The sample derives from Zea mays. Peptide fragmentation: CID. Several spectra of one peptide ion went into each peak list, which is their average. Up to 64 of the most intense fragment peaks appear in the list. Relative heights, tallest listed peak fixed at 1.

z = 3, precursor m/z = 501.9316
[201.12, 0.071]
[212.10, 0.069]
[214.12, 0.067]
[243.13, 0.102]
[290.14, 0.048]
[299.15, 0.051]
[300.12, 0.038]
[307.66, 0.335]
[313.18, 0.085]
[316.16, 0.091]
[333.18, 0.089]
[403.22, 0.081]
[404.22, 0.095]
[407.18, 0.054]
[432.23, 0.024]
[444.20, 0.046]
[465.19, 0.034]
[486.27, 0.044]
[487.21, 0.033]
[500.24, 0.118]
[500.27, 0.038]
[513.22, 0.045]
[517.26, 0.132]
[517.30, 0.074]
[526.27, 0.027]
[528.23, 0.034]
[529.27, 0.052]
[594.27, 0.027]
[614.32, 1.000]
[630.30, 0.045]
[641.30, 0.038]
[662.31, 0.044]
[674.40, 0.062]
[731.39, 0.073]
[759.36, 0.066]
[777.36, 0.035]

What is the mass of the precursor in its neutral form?
The expression (m/z − 1.00728) × 3 evaluates to 1502.773 Da.

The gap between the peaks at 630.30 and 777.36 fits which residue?
Delta = 147.06; match: phenylalanine (F) (residue mass 147.07).

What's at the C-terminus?
R, that is, arginine.

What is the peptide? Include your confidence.
VNVTESFLPNIDR
Confidence in the match: 0.99
Close rivals: none close

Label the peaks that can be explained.
201.12: int(VT)
212.10: int(PN)
214.12: b2
290.14: y2
299.15: y5-17(2+)
307.66: y5(2+)
313.18: b3
403.22: y3
444.20: int(NVTE)
465.19: int(TESF)
500.24: y4-17
517.26: y4
614.32: y5
630.30: b6
759.36: b7-18
777.36: b7

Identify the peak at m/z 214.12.
The peak at m/z 214.12 is assigned to b2, which represents the first 2 residues (VN), charge 1+.

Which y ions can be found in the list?
y2, y3, y4 and y5.

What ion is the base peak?
At m/z 614.32: y5, corresponding to the last 5 residues (PNIDR), charge 1+.